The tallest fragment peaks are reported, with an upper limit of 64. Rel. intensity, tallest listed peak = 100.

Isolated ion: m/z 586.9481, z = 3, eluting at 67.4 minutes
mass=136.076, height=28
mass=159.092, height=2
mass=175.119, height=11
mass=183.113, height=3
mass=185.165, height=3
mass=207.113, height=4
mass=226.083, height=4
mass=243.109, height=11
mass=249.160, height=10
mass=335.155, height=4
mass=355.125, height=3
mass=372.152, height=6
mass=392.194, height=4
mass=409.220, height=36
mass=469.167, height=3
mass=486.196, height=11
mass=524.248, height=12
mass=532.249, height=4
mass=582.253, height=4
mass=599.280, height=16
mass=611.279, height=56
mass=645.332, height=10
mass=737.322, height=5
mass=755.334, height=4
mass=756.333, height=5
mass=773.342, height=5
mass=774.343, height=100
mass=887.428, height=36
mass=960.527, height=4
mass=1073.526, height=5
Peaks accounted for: 136.08 is immonium Y, 175.12 is y1, 226.08 is b2-NH3, 243.11 is b2, 355.13 is b3-NH3, 372.15 is b3, 392.19 is y3-NH3, 409.22 is y3, 469.17 is b4-NH3, 486.20 is b4, 524.25 is y4, 582.25 is b5-NH3, 599.28 is b5, 611.28 is y5, 755.33 is b7-H2O, 756.33 is y6-H2O, 773.34 is b7, 774.34 is y6, 887.43 is y7, 1073.53 is y9
Match: NQENISSVLYSDSFR
Confidence: firm
Formula: C75H115N21O28; Theoretical neutral mass: 1757.8220 Da; Error: +0.2 ppm; Intensity explained: 88%; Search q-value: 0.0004; Precursor neutral mass: 1757.822 Da

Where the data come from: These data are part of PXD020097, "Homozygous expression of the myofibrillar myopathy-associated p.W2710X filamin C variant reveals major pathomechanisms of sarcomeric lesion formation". Organism(s): Mus musculus. Recorded for this sample: material: soleus muscle fiber sarcoplasm, laser-microdissected; extract: tryptic digest. Proteins were proteolysed with trypsin. Measurements were performed with Q Exactive as the instrument.